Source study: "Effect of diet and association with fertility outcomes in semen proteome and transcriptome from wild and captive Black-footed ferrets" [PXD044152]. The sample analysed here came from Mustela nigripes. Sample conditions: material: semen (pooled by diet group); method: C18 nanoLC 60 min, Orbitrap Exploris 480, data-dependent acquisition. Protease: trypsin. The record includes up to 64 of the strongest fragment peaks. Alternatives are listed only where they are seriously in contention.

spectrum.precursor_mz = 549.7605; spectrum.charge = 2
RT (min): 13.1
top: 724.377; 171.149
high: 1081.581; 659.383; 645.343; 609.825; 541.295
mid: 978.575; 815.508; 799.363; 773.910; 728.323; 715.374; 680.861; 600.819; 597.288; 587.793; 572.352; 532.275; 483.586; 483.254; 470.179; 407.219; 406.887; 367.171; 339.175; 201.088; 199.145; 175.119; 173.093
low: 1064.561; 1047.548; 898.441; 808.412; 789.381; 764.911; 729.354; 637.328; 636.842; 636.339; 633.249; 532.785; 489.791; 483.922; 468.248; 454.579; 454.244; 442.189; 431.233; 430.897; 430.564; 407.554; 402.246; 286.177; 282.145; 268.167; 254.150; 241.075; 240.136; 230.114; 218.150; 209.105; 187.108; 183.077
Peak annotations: 218.15 is y2 +AK; 468.25 is y4 +SY; 597.29 is y5 +E; 728.32 is y6 +M; 799.36 is y7 +A; 898.44 is y8 +V; 201.09 is b2 +EA; 183.08 is b2-H2O; 282.15 is b3-H2O; 173.09 is a2
ID: EAVAMESYAK
Estimated confidence: 90%
Also possible: none
Modified residues: none
Theoretical neutral mass: 1097.5063 Da
Intensity explained: 8%
Bond coverage: 6 of 9
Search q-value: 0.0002
Precursor neutral mass: 1097.506 Da